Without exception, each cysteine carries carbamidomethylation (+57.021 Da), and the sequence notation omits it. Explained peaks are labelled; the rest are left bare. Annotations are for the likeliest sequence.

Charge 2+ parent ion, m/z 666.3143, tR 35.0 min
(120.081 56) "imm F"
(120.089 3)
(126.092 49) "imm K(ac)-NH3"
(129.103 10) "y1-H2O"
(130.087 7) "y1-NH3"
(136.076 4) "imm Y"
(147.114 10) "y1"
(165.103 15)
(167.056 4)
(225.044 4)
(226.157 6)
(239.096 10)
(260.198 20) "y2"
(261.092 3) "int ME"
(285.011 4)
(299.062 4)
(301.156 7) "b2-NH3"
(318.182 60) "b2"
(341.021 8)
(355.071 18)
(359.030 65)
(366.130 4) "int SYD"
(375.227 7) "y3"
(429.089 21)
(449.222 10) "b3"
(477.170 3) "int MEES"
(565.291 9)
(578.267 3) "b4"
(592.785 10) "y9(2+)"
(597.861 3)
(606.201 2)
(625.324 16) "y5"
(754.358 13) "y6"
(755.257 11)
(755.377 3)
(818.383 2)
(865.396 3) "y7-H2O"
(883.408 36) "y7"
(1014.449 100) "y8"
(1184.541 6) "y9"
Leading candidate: FK[Acetyl]MEESYDLK (55%) / [Acetyl]-FKMEESYDLK (45%)
Measured neutral mass: 1330.614 Da

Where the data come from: The sample was taken from Homo sapiens. enzyme=trypsin. Fragmented by HCD.